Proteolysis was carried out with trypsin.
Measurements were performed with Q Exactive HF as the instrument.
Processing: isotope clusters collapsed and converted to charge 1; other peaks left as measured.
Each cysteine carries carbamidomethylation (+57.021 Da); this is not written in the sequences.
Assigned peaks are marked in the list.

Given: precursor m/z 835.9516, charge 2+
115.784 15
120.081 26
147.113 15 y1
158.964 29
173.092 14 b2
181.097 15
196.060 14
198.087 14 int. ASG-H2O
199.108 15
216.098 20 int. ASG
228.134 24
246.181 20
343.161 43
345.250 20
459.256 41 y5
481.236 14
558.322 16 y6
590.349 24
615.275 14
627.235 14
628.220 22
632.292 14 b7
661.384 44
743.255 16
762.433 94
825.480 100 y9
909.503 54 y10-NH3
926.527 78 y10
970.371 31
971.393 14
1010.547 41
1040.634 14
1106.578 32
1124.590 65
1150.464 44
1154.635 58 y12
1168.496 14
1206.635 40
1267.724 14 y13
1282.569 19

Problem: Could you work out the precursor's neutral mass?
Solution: From (m/z − 1.00728) × 2 we get 1669.889 Da.

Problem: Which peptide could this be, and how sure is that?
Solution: TASGSIDITPAVVGPGTK, 99%

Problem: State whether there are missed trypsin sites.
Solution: None present.

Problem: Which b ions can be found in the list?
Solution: b2 and b7.

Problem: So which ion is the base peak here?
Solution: Peak m/z 825.480 -> y9: the last 9 residues (PAVVGPGTK), charge 1+.

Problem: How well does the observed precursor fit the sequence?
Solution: A theoretical m/z of 835.9516 puts the error at 0.0 ppm.